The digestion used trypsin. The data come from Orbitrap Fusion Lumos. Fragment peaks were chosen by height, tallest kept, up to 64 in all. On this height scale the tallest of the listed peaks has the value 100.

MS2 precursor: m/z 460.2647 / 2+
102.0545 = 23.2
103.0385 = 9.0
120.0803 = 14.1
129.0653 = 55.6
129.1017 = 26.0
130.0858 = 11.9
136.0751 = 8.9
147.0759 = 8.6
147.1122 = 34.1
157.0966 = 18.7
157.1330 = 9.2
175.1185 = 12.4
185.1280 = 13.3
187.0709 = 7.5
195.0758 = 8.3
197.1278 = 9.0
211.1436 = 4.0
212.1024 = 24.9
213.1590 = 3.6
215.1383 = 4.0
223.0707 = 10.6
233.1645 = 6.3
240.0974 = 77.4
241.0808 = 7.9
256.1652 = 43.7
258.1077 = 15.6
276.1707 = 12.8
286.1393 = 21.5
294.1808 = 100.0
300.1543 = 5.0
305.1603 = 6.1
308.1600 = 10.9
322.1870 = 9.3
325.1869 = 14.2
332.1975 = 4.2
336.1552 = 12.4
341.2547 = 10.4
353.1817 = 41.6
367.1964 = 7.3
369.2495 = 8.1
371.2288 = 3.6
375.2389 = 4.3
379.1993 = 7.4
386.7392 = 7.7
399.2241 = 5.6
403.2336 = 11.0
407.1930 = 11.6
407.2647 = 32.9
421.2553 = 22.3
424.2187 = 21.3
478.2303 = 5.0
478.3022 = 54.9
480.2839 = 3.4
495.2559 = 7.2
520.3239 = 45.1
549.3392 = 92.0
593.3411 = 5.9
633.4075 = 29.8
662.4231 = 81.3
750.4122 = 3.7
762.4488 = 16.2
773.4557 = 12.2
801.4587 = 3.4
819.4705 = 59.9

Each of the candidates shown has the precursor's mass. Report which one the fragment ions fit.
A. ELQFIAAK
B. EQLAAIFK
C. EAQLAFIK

Option B. Count of matched b and y ions: 2 for A, 7 for B and 3 for C.

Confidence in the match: almost certain, 99%
Marked peaks:
m/z 147.1122: y1
m/z 294.1808: y2
m/z 407.2647: y3
m/z 478.3022: y4
m/z 549.3392: y5
m/z 662.4231: y6
m/z 258.1077: b2
m/z 129.1017: y1-H2O
m/z 130.0858: y1-NH3
m/z 276.1707: y2-H2O
m/z 773.4557: y7-NH3
m/z 240.0974: b2-H2O
m/z 241.0808: b2-NH3
m/z 353.1817: b3-H2O
m/z 424.2187: b4-H2O
m/z 495.2559: b5-H2O
m/z 102.0545: a1
m/z 157.1330: LA-CO internal
m/z 185.1280: LA internal
m/z 256.1652: LAA internal
m/z 332.1975: AIF internal
m/z 369.2495: LAAI internal
m/z 403.2336: AAIF internal
m/z 120.0803: immonium F
Likely co-fragmented peptide: VGEIVVFR (2+), giving b2 157.0966, y1 175.1185, b3 286.1393, y2 322.1870, b4 399.2241, y3 421.2553, y4 520.3239, y5 633.4075, y6 762.4488, y7 819.4705